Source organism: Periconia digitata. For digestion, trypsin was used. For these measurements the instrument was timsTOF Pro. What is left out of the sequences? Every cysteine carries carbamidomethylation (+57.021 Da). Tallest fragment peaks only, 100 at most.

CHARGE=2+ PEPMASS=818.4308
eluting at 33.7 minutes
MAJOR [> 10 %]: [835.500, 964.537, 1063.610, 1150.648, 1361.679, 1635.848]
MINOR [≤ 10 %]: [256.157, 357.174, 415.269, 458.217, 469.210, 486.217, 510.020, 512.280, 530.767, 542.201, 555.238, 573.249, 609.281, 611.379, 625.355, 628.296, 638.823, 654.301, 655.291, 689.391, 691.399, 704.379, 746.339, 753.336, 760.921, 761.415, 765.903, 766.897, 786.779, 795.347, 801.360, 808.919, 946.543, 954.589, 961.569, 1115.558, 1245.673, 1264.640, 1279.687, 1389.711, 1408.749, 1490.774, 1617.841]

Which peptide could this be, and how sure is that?
DLQESVEPLIDHIK - 0.99

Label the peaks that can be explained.
512.280 y4; 625.355 y5; 835.500 y7; 964.537 y8; 1063.610 y9; 1150.648 y10; 1279.687 y11; 704.379 y12++; 760.921 y13++; 357.174 b3; 486.217 b4; 573.249 b5; 801.360 b7; 946.543 y8-H2O; 1389.711 y12-H2O; 555.238 b5-H2O; 654.301 b6-H2O; 655.291 b6-NH3; 1635.848 p; 689.391 int PLIDHI

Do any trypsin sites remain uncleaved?
None were missed.

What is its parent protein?
argininosuccinate lyase (PDIGIT_LOCUS1468, A0A9W4U2X5), residues 329 to 342.

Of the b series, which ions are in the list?
b3, b4, b5 and b7.

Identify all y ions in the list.
y4, y5, y7, y8, y9, y10, y11, y12 and y13.